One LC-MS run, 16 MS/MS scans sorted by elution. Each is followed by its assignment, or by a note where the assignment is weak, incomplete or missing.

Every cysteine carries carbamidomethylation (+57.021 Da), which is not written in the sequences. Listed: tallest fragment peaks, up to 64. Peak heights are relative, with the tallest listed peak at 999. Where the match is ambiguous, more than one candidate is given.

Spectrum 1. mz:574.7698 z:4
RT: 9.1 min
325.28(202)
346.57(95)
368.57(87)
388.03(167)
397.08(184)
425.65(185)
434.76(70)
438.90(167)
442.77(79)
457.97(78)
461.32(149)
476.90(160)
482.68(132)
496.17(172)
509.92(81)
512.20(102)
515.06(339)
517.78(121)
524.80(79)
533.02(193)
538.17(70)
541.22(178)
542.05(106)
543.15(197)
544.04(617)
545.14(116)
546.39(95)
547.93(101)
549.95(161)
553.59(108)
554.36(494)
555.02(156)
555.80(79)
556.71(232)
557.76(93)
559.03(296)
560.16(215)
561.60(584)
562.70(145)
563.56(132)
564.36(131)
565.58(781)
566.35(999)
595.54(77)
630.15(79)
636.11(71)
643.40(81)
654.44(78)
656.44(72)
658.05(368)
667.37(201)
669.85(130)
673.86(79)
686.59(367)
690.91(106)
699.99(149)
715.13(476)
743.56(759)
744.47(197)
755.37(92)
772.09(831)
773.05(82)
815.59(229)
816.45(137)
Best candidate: AHSAGATASGGGGPQAQTHGEPHGR (confidence 90%)
Matched intensity: 32%; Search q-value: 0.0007; Species: Rattus norvegicus; Precursor neutral mass: 2295.050 Da; Order not shown by the fragments: A1-A8, P14-R25
Assignments:
b11++: 434.76
y13+++: 457.97
y16+++: 515.06
y17+++: 544.04
y12++: 658.05
b8: 667.37
y13++: 686.59
y14++: 715.13
y15++: 743.56
y16++: 772.09
y17++: 815.59

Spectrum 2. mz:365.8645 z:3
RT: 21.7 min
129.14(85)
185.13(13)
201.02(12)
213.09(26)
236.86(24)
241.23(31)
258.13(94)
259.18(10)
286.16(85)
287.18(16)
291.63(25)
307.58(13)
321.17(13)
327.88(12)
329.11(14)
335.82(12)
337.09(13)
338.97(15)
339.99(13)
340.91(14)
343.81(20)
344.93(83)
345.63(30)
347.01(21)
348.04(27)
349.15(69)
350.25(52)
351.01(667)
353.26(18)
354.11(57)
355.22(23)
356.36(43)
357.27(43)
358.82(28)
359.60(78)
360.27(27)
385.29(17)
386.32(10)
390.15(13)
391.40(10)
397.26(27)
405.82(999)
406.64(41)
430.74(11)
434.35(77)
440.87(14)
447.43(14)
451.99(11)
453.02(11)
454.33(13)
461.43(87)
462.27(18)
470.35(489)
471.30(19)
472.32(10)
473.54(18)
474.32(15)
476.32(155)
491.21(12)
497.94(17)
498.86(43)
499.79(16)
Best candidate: EEPPQNLLR (confidence 60%); SGDVIYTGRK (confidence 10%)
Different peptides fit this precursor.
Precursor neutral mass: 1094.572 Da
Assignments (best match):
y4++: 258.13
b8++: 461.43

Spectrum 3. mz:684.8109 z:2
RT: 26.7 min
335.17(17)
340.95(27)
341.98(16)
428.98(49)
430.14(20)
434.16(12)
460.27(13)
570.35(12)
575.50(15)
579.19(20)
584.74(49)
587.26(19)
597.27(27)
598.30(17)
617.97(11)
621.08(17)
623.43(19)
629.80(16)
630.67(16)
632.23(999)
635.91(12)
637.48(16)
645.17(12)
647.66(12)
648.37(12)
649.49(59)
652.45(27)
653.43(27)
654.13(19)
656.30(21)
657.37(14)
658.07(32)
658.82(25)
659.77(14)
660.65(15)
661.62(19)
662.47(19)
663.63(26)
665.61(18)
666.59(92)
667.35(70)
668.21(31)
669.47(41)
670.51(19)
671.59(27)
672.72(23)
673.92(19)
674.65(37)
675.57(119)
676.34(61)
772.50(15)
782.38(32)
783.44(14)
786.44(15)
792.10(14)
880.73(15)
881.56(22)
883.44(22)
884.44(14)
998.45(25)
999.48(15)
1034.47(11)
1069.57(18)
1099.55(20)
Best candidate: AEVADTGQYVCR (confidence 90%)
Matched intensity: 15%; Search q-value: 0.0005; Precursor neutral mass: 1367.607 Da; Order not shown by the fragments: V3-A4, G7-Q8, Y9-R12
Assignments:
y4-H2O: 579.19
y10++: 584.74
y4: 597.27
y11++: 649.49
parent-H2O++: 675.57
y6: 782.38
y6 13C: 783.44
y7: 883.44
y7 13C: 884.44
y8: 998.45
y8 13C: 999.48

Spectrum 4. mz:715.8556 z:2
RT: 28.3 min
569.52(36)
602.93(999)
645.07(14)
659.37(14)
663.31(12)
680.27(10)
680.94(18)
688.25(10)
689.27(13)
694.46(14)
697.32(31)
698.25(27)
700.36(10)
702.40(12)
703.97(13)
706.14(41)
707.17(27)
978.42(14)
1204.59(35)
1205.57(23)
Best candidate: LLPEGDDESSAAVK (confidence 60%)
Precursor neutral mass: 1429.697 Da
Assignments:
y12++: 602.93
y12: 1204.59
y12 13C: 1205.57

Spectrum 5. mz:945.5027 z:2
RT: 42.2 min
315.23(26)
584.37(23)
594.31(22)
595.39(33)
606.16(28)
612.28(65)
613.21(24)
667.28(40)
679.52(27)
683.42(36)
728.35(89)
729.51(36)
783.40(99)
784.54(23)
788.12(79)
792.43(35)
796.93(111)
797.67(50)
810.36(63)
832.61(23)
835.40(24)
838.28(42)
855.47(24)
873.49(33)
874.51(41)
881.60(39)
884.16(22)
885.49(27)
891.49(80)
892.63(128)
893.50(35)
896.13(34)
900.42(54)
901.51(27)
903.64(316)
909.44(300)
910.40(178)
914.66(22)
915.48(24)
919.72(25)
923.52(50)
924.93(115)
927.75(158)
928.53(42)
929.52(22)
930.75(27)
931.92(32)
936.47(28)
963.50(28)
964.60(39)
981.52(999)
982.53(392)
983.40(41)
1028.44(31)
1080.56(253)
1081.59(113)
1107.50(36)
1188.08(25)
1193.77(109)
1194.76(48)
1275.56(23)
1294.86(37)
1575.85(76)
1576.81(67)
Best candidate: APEPNSTLVPTPTAAQPAK (confidence 99%)
Matched intensity: 57%; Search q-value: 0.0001; Species: Rattus norvegicus; Precursor neutral mass: 1888.991 Da; Order not shown by the fragments: A1-E3, P4-S6, P10-T11, P12-Q16, P17-K19
Assignments:
y3: 315.23
y8: 783.40
y8 13C: 784.54
b8-H2O: 792.43
y16++: 796.93
b8: 810.36
b9-H2O: 891.49
b9: 909.44
b9 13C: 910.40
parent-H2O++: 936.47
y10-H2O: 963.50
y10: 981.52
y10 13C: 982.53
y11: 1080.56
y11 13C: 1081.59
b11: 1107.50
y12: 1193.77
y12 13C: 1194.76
y13: 1294.86

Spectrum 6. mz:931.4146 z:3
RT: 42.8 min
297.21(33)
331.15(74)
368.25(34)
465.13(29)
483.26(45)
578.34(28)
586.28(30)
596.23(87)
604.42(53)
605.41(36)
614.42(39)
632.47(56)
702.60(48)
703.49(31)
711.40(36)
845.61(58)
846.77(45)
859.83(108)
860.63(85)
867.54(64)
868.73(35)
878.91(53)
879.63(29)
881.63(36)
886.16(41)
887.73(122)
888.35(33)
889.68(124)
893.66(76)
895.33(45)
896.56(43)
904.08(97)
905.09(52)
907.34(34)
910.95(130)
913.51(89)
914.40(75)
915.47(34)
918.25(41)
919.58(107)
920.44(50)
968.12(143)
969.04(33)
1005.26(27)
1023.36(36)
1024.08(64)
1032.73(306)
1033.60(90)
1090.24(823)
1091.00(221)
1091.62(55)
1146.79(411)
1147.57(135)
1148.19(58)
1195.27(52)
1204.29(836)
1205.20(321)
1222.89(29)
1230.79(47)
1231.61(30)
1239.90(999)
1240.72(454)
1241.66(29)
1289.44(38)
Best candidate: GGTVADLDEQDEEAVTTGGKEDEDPSK (confidence 90%)
Matched intensity: 55%; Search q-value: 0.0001; Precursor neutral mass: 2791.222 Da; Order not shown by the fragments: G1-T3, D11-D24, P25-K27
Assignments:
b4-H2O: 297.21
y3: 331.15
b5-H2O: 368.25
b6-H2O: 483.26
b7-H2O: 596.23
b7: 614.42
b8-H2O: 711.40
y24+++: 859.83
y25-H2O+++ or y25-NH3+++: 887.73
y17++: 904.08
y18++: 968.12
y19++: 1032.73
y20++: 1090.24
y21++: 1146.79
y22++: 1204.29
y23++: 1239.90

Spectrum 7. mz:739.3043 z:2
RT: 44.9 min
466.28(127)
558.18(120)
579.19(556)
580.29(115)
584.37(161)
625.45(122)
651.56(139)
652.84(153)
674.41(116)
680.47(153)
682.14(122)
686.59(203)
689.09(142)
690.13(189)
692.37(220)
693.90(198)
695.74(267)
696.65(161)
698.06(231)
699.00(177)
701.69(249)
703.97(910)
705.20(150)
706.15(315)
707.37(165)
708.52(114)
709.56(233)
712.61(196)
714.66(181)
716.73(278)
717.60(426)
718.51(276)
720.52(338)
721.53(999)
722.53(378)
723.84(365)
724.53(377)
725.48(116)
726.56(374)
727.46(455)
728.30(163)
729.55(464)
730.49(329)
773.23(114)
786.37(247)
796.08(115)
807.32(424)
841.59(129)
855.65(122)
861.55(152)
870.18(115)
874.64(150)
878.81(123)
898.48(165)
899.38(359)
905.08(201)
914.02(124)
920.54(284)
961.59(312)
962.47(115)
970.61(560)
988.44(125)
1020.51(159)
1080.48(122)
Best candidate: [Gln->pyro-Glu]-QTGQCLDIDECR (confidence 90%)
Matched intensity: 16%; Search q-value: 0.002; Species: Rattus norvegicus; Precursor neutral mass: 1476.594 Da; Order not shown by the fragments: Q1-Q4, D9-R12
Assignments:
b5: 558.18
y4: 579.19
y4 13C: 580.29
y5: 692.37
b7: 786.37
y6: 807.32
b8: 899.38
y7: 920.54
y8: 1080.48

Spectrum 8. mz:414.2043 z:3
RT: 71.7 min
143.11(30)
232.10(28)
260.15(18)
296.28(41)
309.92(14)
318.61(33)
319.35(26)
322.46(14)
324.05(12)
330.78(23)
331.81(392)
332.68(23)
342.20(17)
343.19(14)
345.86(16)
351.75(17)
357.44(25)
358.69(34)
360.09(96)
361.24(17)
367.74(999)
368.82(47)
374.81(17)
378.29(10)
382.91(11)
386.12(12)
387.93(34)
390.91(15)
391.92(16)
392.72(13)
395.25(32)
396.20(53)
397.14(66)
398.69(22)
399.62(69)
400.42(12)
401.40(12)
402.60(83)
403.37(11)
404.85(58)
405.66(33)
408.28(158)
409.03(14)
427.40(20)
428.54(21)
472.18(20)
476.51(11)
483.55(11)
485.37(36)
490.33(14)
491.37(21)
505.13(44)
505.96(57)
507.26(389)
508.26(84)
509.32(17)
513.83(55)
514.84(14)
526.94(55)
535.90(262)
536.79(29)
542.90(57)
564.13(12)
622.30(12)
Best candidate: no reliable match
Precursor neutral mass: 1239.591 Da

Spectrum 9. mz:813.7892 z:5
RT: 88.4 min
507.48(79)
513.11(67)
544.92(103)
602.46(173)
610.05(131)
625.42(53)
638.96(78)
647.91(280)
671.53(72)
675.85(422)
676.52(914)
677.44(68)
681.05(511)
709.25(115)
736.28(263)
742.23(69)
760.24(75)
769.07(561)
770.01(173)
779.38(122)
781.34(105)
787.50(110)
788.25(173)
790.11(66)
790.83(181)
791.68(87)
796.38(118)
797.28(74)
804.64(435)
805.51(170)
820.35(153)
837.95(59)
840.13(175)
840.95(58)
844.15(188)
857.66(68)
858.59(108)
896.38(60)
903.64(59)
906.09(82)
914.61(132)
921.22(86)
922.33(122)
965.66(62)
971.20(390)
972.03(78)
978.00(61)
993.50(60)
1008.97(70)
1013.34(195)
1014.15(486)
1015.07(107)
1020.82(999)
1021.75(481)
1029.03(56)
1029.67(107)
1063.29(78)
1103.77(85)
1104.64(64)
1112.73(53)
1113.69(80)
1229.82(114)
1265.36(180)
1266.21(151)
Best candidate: SADLHEDNVTEQTHHIIVPSYAAWFDYNSVHAIER (confidence 90%)
Matched intensity: 43%; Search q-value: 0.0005; Precursor neutral mass: 4063.910 Da; Order not shown by the fragments: S1-I16, P19-S20, W24-F25, Y27-V30, H31-R35
Assignments:
y9++: 544.92
y10++: 602.46
y5: 625.42
b17+++: 647.91
b18+++: 681.05
y18+++: 709.25
y12++: 769.07
y13++: 804.64
b22+++: 820.35
y14++: 840.13
b16++: 914.61
b17++: 971.20
y17++: 1013.34
b18++: 1020.82
y18++: 1063.29
b20-H2O++: 1103.77
b20++: 1112.73
b22++: 1229.82
b23++: 1265.36

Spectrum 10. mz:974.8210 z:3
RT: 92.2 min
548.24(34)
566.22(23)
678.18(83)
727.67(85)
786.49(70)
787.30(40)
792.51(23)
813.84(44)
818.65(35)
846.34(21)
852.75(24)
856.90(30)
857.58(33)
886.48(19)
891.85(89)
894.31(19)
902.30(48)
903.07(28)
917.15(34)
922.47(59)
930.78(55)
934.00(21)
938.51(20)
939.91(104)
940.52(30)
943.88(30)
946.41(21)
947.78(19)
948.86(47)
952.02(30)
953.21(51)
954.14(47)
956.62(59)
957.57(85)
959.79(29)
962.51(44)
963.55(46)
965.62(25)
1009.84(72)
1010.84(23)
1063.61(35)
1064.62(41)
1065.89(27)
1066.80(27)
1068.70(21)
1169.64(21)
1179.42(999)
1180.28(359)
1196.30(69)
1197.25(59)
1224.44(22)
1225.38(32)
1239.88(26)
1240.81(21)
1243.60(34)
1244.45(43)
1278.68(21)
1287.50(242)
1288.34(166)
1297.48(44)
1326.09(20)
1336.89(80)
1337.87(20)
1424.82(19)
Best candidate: SYVSEPELASFSGDVPRPSLGLVGSESR (confidence 90%)
Matched intensity: 46%; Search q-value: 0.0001; Precursor neutral mass: 2921.441 Da; Order not shown by the fragments: S1-Y2, P6-E7, L8-S10, G13-D14, V15-R28
Assignments:
b5-H2O: 548.24
b5: 566.22
y13++ or b13++: 678.18
y14++: 727.67
b7: 792.51
y17++: 856.90
y26+++: 891.85
y27-H2O+++: 939.91
b10: 1063.61
y23++: 1179.42
y24++: 1243.60
y25++: 1287.50
b12: 1297.48
y26++: 1336.89

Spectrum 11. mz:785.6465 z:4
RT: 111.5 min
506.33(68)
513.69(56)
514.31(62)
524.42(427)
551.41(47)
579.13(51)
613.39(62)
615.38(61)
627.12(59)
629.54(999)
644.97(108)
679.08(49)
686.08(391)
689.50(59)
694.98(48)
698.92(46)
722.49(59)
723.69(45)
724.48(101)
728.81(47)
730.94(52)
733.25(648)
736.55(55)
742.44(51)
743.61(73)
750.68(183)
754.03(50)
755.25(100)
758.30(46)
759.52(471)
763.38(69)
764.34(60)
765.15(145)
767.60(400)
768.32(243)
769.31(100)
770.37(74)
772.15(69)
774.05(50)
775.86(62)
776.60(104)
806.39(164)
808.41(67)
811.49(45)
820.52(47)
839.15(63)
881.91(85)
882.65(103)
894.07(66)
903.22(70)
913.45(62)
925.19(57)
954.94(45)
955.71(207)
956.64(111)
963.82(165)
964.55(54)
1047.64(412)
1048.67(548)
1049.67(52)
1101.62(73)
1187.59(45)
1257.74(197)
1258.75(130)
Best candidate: ICGLDPSSTLGIYFEVVNQHNAPIPQGGR (confidence 90%)
Matched intensity: 19%; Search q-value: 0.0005; Species: Rattus norvegicus; Precursor neutral mass: 3138.557 Da; Order not shown by the fragments: I1-L10, E15-V17, N18-Q19, H20-A22, P23-I24, P25-R29
Assignments:
y5: 514.31
y12++: 644.97
y7: 724.48
y15++: 808.41
y16++: 881.91
b9-H2O: 913.45
y17++: 963.82
b19++: 1047.64
y19++: 1048.67
b11: 1101.62

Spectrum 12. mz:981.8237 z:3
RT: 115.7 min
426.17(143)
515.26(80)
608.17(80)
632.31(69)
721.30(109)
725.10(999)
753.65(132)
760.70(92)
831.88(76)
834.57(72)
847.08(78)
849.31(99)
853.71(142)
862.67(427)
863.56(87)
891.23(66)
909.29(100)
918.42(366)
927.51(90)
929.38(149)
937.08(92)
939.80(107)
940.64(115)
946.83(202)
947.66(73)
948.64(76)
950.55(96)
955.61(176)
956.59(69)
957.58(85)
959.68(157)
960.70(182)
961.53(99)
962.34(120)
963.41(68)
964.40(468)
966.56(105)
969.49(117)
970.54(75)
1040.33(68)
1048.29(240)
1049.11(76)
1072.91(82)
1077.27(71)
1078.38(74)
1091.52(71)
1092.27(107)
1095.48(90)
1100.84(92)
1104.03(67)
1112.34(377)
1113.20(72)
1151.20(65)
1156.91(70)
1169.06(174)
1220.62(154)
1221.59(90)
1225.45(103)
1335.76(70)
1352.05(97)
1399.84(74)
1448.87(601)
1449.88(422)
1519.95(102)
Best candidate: DSEYLLQQNEPNLGLDQQLLEDLQK (confidence 90%)
Matched intensity: 24%; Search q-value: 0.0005; Species: Rattus norvegicus; Precursor neutral mass: 2942.449 Da; Order not shown by the fragments: D1-Y4, Q8-N9, P11-L13, G14-L20, E21-K25
Assignments:
b5: 608.17
y5: 632.31
b6: 721.30
b7: 849.31
y15++: 862.67
y8-NH3: 969.49
y18++: 1048.29
b9: 1091.52
y19++: 1112.34
b20++: 1156.91
y20++: 1169.06
b10: 1220.62
b10 13C: 1221.59
y21++: 1225.45
y12: 1399.84

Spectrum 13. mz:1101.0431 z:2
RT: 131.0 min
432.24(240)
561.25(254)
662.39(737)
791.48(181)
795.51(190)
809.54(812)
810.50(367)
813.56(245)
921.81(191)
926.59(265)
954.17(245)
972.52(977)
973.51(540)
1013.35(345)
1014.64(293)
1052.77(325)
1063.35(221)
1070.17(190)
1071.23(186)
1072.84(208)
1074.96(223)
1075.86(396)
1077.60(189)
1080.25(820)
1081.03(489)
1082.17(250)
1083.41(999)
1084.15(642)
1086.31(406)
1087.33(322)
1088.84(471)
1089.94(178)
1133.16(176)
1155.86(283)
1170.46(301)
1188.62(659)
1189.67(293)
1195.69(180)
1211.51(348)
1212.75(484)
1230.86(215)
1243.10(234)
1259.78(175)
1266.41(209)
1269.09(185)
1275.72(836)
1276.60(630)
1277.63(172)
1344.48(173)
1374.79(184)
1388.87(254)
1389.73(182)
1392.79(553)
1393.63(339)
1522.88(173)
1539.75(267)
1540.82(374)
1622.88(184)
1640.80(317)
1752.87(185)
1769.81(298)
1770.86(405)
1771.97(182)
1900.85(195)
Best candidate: ALTVWELISSEYFTEEQR (confidence 90%)
Matched intensity: 46%; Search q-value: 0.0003; Precursor neutral mass: 2200.072 Da; Order not shown by the fragments: A1-L7, S10-E11, E16-R18
Assignments:
y3: 432.24
y4: 561.25
y5: 662.39
y6-H2O: 791.48
b7-H2O: 795.51
y6: 809.54
y6 13C: 810.50
b7: 813.56
b8: 926.59
y7: 972.52
y7 13C: 973.51
y9: 1188.62
y9 13C: 1189.67
y10: 1275.72
y10 13C: 1276.60
b12-H2O: 1374.79
y11: 1388.87
y11 13C: 1389.73
b12: 1392.79
b12 13C: 1393.63
b13: 1539.75
b14-H2O: 1622.88
b14: 1640.80
b15: 1769.81
b15 13C: 1770.86

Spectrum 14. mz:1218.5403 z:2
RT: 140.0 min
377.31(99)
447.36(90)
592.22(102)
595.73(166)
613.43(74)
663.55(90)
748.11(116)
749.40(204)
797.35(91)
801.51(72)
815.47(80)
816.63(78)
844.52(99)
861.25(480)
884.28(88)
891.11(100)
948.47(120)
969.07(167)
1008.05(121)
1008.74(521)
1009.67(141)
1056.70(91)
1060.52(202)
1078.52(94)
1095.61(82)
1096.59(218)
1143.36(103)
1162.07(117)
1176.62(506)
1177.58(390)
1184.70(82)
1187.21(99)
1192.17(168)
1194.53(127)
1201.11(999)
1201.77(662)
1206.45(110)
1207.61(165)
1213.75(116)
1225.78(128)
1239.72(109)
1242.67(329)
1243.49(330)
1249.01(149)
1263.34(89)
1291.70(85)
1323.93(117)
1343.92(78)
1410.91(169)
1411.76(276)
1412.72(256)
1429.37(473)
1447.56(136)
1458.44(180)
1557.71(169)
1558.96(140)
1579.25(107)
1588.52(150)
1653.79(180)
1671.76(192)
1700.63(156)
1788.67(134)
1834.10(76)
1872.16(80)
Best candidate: [Acetyl]-ADAFGDELFSVFEDDSTTAAGTK (confidence 90%)
Matched intensity: 31%; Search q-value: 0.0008; Species: Rattus norvegicus; Precursor neutral mass: 2435.066 Da; Order not shown by the fragments: D2-E7, S10-V11, F12-D15, S16-K23
Assignments:
y5 or b4: 447.36
b7: 748.11
b8: 861.25
y10-H2O: 948.47
b9: 1008.74
b9 13C: 1009.67
y11-NH3 or b10-NH3: 1078.52
b10 or y11: 1095.61
y22++: 1162.07
b11-H2O: 1176.62
b11-H2O 13C: 1177.58
b11: 1194.53
y12: 1242.67
y15-H2O or a14: 1557.71
y16-NH3: 1671.76
b15: 1700.63

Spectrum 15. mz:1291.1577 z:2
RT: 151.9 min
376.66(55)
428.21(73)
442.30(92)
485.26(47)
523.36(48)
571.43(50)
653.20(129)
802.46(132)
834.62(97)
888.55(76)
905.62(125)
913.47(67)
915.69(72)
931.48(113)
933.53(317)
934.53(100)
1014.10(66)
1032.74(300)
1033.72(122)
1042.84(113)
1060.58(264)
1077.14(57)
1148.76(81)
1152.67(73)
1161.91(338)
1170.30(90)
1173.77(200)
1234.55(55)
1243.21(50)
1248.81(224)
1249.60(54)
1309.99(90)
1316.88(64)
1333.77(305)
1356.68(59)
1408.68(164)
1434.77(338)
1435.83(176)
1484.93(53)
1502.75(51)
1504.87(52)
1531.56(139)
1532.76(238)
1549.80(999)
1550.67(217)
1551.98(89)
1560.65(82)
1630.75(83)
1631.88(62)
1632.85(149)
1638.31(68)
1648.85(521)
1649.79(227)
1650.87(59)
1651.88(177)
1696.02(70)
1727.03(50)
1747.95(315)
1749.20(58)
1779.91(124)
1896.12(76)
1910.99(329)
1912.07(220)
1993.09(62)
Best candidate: SPLIFLYVVDTCLEEDDLQALK (confidence 90%)
Matched intensity: 72%; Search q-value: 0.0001; Precursor neutral mass: 2580.301 Da; Order not shown by the fragments: S1-L6, D16-K22
Assignments:
y4-NH3: 442.30
y7: 802.46
b7: 834.62
a8: 905.62
y8-H2O: 913.47
b8-H2O: 915.69
y8: 931.48
b8: 933.53
b8 13C: 934.53
b9: 1032.74
b9 13C: 1033.72
y9: 1060.58
y18-H2O++: 1077.14
y10: 1173.77
b11: 1248.81
y11: 1333.77
b12: 1408.68
y12: 1434.77
y12 13C: 1435.83
b13-NH3: 1504.87
y13-NH3: 1532.76
y13: 1549.80
y13 13C: 1550.67
y14-H2O: 1630.75
b14-H2O: 1632.85
y14: 1648.85
y14 13C: 1649.79
y15: 1747.95
b15: 1779.91
y16: 1910.99
y16 13C: 1912.07
b17-NH3: 1993.09

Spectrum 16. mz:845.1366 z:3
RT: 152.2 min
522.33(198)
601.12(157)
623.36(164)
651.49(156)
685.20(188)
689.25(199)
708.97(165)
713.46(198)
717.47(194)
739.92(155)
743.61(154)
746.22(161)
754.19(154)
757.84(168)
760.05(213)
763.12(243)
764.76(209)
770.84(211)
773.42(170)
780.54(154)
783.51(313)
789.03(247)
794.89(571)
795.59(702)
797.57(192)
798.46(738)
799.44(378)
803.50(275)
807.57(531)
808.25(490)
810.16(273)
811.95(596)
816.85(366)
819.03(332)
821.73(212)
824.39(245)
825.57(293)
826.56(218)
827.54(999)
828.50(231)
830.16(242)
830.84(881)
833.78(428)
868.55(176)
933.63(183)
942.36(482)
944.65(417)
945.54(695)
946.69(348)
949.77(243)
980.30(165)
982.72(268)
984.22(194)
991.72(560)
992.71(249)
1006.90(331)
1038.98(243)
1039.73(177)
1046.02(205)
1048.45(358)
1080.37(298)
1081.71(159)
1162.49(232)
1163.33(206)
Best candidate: LPDLIVFLHTLNNVFESHVAVR (confidence 99%)
Matched intensity: 30%; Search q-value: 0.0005; Species: Rattus norvegicus; Precursor neutral mass: 2532.388 Da; Order not shown by the fragments: D3-I5, T10-N13, E16-R22
Assignments:
b6: 651.49
y13++: 743.61
b13++: 746.22
b14++: 795.59
y7: 797.57
b7: 798.46
b7 13C: 799.44
y21+++: 807.57
y14++: 811.95
y15++: 868.55
y16++: 942.36
y8: 944.65
y17++: 991.72
y18++ or b9: 1048.45
y20++: 1162.49

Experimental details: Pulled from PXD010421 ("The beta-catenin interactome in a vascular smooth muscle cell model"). Species of origin: Rattus norvegicus. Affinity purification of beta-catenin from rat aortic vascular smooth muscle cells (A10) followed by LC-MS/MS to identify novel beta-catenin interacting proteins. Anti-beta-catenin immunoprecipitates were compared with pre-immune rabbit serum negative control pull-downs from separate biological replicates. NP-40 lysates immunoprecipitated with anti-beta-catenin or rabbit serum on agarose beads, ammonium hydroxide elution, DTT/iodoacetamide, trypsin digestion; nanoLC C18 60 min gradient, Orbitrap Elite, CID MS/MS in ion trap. The sample: strain: A10 (ATCC CRL-1476); material: aortic vascular smooth muscle cells; medium: high glucose DMEM with 10% fetal bovine serum; treatment: anti-beta-catenin antibody pull-down; extract: immunoprecipitate eluate. For digestion, trypsin was used. The spectra come from LTQ Orbitrap Elite, and fragmentation was by CID. Expect fragment mass errors of up to 0.5 m/z.